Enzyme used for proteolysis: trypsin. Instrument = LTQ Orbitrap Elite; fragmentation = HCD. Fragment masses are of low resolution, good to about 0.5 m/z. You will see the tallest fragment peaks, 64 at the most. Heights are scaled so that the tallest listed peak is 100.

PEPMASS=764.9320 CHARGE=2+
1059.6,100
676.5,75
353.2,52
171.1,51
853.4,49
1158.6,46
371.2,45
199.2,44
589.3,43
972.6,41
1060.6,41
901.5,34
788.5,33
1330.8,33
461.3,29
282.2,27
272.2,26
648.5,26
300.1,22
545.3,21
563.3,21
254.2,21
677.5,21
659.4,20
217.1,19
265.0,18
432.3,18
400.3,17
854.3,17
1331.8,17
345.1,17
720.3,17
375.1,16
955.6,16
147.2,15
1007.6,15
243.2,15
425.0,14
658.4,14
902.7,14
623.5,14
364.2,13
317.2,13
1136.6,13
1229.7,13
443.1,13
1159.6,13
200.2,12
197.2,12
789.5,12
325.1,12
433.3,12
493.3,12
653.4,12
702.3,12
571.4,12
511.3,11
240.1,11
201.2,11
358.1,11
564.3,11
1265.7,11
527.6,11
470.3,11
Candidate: VVTAVSALENIDGIK
Match probability: 99%
Other contenders: nothing close
Modifications: none | Elemental formula: C67H117N17O23 | Monoisotopic mass: 1527.8508 Da | Backbone bonds with an ion: 12 of 14 | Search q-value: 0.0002 | Source protein: Penicillin-binding protein transpeptidase (Ccel_2476, B8I639) | Organism: Ruminiclostridium cellulolyticum | Order not fixed by the main ion series: G13-I14
Fragment matches:
y1	147.2
y3	317.2
y4	432.3
y5	545.3
y6	659.4
y7	788.5
y8	901.5
y9	972.6
y10	1059.6
y11	1158.6
y12	1229.7
y13	1330.8
b2	199.2
b3	300.1
b4	371.2
b5	470.3
y2-NH3	243.2
b3-H2O	282.2
b4-H2O	353.2
a2	171.1
a3	272.2
y7 M+1	789.5
y8 M+1	902.7
y10 M+1	1060.6
y11 M+1	1159.6
y13 M+1	1331.8